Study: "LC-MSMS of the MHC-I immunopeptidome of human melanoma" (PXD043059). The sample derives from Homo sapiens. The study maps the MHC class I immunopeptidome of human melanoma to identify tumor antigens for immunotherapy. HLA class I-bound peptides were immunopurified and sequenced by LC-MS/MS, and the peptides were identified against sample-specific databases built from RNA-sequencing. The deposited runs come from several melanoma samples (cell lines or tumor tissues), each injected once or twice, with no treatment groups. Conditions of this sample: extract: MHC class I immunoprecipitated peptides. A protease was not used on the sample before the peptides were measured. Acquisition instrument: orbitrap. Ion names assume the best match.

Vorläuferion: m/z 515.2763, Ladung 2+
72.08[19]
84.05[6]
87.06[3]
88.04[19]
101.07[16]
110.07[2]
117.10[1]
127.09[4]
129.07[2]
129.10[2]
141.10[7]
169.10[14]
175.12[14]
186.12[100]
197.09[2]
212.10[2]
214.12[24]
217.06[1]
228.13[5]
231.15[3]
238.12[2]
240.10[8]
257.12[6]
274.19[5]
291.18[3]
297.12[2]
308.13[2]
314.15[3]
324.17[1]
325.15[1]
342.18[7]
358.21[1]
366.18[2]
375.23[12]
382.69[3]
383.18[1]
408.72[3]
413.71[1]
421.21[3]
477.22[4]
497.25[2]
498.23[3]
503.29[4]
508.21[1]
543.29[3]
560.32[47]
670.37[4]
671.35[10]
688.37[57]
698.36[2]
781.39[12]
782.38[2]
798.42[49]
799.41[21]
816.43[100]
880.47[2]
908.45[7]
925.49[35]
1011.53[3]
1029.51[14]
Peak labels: 175.12 y1, 274.19 y2, 375.23 y3, 503.29 y4, 560.32 y5, 688.37 y6, 816.43 y7, 408.72 y7(2+), 214.12 b2, 342.18 b3, 358.21 y3-NH3, 543.29 y5-NH3, 670.37 y6-H2O, 671.35 y6-NH3, 798.42 y7-H2O, 799.41 y7-NH3, 197.09 b2-NH3, 324.17 b3-H2O, 325.15 b3-NH3, 87.06 a1, 186.12 a2, 228.13 int VQ, 257.12 int QQ, 314.15 int QQG, 72.08 immonium V, 84.05 immonium Q-NH3, 101.07 immonium Q
Candidate: NVQQGQTVR (0.99)
Mods: none; Chemical formula: C41H72N16O15; Precursor error: +1.7 ppm; Cleavages seen: 7 of 8; Protein match: Pogo transposable element with ZNF domain (POGZ, Q7Z3K3)